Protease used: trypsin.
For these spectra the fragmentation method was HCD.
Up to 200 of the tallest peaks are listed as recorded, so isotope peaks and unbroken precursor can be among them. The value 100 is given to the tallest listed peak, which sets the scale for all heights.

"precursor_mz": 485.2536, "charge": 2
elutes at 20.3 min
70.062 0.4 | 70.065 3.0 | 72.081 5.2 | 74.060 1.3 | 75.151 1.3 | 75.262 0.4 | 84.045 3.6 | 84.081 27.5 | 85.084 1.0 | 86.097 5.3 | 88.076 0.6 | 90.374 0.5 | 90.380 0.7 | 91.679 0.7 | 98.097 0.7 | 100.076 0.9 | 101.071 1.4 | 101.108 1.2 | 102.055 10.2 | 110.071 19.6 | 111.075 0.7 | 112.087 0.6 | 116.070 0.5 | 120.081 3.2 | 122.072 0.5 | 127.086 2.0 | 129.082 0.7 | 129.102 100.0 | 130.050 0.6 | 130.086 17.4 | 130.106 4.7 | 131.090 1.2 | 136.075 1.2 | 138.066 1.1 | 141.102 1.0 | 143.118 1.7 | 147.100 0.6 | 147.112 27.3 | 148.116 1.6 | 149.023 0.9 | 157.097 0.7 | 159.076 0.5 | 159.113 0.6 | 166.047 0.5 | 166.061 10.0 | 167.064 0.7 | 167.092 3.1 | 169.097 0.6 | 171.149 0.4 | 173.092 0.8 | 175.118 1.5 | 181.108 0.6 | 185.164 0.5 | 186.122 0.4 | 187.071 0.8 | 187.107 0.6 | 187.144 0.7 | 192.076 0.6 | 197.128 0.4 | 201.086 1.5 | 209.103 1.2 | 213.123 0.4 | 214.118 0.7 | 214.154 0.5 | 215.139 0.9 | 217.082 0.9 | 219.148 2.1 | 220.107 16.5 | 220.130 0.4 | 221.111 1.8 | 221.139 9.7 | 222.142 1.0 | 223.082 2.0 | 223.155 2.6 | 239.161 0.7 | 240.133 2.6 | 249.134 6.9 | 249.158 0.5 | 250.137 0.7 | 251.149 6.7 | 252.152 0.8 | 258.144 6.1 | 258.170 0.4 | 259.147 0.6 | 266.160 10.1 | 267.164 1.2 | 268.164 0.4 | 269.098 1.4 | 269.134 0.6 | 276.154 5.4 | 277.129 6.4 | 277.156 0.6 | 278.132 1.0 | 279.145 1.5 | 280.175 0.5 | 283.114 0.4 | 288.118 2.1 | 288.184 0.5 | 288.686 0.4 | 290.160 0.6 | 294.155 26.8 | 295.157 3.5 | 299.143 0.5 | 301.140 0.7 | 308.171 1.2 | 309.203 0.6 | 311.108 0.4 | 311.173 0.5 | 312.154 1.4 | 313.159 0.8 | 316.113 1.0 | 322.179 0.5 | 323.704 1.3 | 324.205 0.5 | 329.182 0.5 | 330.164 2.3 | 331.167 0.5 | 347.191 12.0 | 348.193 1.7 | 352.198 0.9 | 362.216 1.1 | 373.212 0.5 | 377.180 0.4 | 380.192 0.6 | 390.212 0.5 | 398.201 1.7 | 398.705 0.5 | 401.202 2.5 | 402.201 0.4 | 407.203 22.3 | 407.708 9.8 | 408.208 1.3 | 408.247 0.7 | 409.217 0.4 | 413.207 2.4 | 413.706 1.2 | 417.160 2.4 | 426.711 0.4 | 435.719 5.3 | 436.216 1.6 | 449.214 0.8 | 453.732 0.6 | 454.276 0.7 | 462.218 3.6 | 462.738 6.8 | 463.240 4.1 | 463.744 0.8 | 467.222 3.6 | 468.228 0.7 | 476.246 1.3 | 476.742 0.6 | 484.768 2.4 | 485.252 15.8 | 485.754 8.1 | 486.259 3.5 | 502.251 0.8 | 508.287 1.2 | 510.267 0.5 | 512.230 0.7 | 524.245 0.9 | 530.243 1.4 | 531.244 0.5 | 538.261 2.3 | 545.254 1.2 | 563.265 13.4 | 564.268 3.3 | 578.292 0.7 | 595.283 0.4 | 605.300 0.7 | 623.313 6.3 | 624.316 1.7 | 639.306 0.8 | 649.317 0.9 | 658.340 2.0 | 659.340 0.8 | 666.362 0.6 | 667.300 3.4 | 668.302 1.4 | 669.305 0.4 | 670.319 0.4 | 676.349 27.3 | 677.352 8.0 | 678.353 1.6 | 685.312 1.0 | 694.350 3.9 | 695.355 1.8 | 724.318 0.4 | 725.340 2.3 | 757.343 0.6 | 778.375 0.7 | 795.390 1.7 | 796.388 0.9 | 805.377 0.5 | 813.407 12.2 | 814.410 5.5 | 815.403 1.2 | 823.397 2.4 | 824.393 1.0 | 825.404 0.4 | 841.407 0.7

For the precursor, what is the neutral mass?
968.493 Da, i.e. (m/z − 1.00728) × 2.

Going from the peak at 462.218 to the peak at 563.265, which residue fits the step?
That is a gap of 101.047, so it matches threonine (T) (residue mass 101.048).

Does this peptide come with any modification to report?
Yes, the peptide bears carbamidomethylation on the N-terminus.

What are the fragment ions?
m/z 147.112: y1 +K
m/z 276.154: y2 +E
m/z 347.191: y3 +A
m/z 462.218: y4 +D
m/z 563.265: y5 +T
m/z 676.349: y6 +L
m/z 813.407: y7 +H
m/z 407.203: y7++
m/z 157.097: b1 +(cam)-V
m/z 294.155: b2 +H
m/z 508.287: b4 +LT
m/z 623.313: b5 +D
m/z 694.350: b6 +A
m/z 823.397: b7 +E
m/z 130.086: y1-NH3
m/z 258.144: y2-H2O
m/z 329.182: y3-H2O
m/z 330.164: y3-NH3
m/z 545.254: y5-H2O
m/z 658.340: y6-H2O
m/z 795.390: y7-H2O
m/z 398.201: y7-H2O++
m/z 605.300: b5-H2O
m/z 805.377: b7-H2O
m/z 129.102: a1
m/z 266.160: a2
m/z 476.246: precursor-H2O++
m/z 485.252: precursor++
m/z 159.076: int. DA-CO
m/z 173.092: int. AE-CO
m/z 187.071: int. DA
m/z 187.144: int. LT-CO
m/z 197.128: int. LT-H2O
m/z 201.086: int. AE
m/z 215.139: int. LT
m/z 217.082: int. TD
m/z 223.155: int. HL-CO
m/z 251.149: int. HL
m/z 288.118: int. TDA
m/z 316.113: int. DAE
m/z 352.198: int. HLT
m/z 401.202: int. LTDA
m/z 417.160: int. TDAE
m/z 467.222: int. HLTD
m/z 72.081: imm V
m/z 74.060: imm T
m/z 84.045: imm E-H2O
m/z 84.081: imm K-NH3
m/z 86.097: imm L/I
m/z 101.108: imm K
m/z 102.055: imm E
m/z 110.071: imm H
m/z 85.084: imm K-NH3 isotope
m/z 111.075: imm H isotope
m/z 130.106: a1 isotope
m/z 131.090: y1-NH3 isotope
m/z 148.116: y1 isotope
m/z 252.152: int. HL isotope
m/z 259.147: y2-H2O isotope
m/z 267.164: a2 isotope
m/z 268.164: a2 2nd isotope
m/z 277.156: y2 isotope
m/z 295.157: b2 isotope
m/z 331.167: y3-NH3 isotope
m/z 348.193: y3 isotope
m/z 398.705: y7-H2O++ isotope
m/z 402.201: int. LTDA isotope
m/z 407.708: y7++ isotope
m/z 408.208: y7++ 2nd isotope
m/z 468.228: int. HLTD isotope
m/z 485.754: precursor++ isotope
m/z 486.259: precursor++ 2nd isotope
m/z 564.268: y5 isotope
m/z 624.316: b5 isotope
m/z 659.340: y6-H2O isotope
m/z 677.352: y6 isotope
m/z 678.353: y6 2nd isotope
m/z 695.355: b6 isotope
m/z 796.388: y7-H2O isotope
m/z 814.410: y7 isotope
m/z 824.393: b7 isotope
m/z 825.404: b7 2nd isotope

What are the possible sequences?
(cam)-VHLTDAEK - 85%